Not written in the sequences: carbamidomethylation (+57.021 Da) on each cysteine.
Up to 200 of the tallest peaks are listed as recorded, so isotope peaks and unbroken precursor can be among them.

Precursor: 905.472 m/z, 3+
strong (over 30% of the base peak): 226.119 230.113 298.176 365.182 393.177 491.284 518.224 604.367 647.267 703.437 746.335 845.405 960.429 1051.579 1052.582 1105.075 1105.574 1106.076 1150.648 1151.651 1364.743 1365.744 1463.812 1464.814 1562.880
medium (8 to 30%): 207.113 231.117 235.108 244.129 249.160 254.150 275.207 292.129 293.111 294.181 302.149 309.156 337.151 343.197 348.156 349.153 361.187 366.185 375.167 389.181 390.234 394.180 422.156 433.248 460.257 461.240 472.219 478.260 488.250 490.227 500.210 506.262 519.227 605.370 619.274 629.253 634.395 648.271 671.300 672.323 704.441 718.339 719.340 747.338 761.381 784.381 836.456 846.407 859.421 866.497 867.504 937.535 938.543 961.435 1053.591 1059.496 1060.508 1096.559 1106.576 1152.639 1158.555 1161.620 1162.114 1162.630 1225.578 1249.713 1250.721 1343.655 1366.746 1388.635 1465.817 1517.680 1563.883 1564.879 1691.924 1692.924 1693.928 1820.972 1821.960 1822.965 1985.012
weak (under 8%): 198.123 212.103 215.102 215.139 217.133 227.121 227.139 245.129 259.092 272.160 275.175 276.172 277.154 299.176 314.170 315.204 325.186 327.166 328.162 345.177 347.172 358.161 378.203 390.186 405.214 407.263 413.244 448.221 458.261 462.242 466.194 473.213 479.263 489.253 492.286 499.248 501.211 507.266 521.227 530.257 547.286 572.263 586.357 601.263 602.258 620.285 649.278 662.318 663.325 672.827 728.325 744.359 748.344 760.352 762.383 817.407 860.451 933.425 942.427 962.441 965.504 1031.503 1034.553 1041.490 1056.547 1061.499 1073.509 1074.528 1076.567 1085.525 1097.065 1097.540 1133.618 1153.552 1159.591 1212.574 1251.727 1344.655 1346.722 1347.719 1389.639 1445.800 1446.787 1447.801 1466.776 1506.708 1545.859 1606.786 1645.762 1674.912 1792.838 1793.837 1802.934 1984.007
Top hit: TGAYLPGAYEEVVDVVNAYVLTDKK
Confidence in the match: confident, 99%
Mods: none
Molecular formula: C124H192N28O40
Bond coverage: 19 of 24
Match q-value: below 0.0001
Order not fixed by the main ion series: T1-A3, G7-Y9
Identified fragments: AY-CO internal 207.11 | b3-H2O 212.10 | VD internal 215.10 | LT internal 215.14 | PGA internal 226.12 | PGA internal 13C 227.12 | b3 230.11 | b3 13C 231.12 | AY internal 235.11 | DK internal 244.13 | YL-CO internal 249.16 | EE internal 259.09 | y2 275.21 | YL internal 277.15 | GAY internal 292.13 | VVD internal 314.17 | TDK-H2O internal 327.17 | TDK internal 345.18 | NAY internal 349.15 | EEV internal 358.16 | a4 365.18 | a4 13C 366.19 | b4-H2O 375.17 | PGAY internal 389.18 | PGAY internal 13C 390.19 | y3 390.23 | b4 393.18 | b4 13C 394.18 | GAYL internal 405.21 | YEE internal 422.16 | VNAY internal 448.22 | LTDK internal 458.26 | b5-H2O 488.25 | b5-H2O 13C 489.25 | y4 491.28 | y4 13C 492.29 | b5 506.26 | b5 13C 507.27 | PGAYE internal 518.22 | PGAYE internal 13C 519.23 | YEEV internal 521.23 | y5-H2O 586.36 | y5 604.37 | y5 13C 605.37 | PGAYEE internal 647.27 | PGAYEE internal 13C 648.27 | PGAYEE internal 13C2 649.28 | y6 703.44 | y6 13C 704.44 | y7 866.50 | y7 13C 867.50 | y8 937.54 | y8 13C 938.54 | y9-NH3 1034.55 | y9 1051.58 | y9 13C 1052.58 | y9 13C2 1053.59 | y19(2+) 1056.55 | y20-NH3(2+) 1096.56 | y20-NH3(2+) 13C 1097.07 | y20(2+) 1105.08 | y20(2+) 13C 1105.57 | y20(2+) 13C2 1106.08 | y20(2+) 13C3 1106.58 | y10-NH3 1133.62 | y10 1150.65 | y10 13C 1151.65 | y21(2+) 1161.62 | y21(2+) 13C 1162.11 | y11 1249.71 | y11 13C 1250.72 | y11 13C2 1251.73 | y12-H2O 1346.72 | y12-NH3 1347.72 | y12 1364.74 | y12 13C 1365.74 | y12 13C2 1366.75 | y13-H2O 1445.80 | y13 1463.81 | y13 13C 1464.81 | y13 13C2 1465.82 | y14-NH3 1545.86 | y14 1562.88 | y14 13C 1563.88 | y14 13C2 1564.88 | y15 1691.92 | y15 13C 1692.92 | y15 13C2 1693.93 | y16 1820.97 | y16 13C 1821.96 | y16 13C2 1822.97

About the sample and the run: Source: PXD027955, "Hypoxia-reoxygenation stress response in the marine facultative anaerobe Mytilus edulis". Taxon: Mytilus edulis. Experimental condition: material: digestive gland mitochondria; extract: phosphoprotein enrichment; treatment: hypoxia-reoxygenation (10 min anoxia, 15 min reoxygenation). The digestion used trypsin. Spectra were acquired on Q Exactive.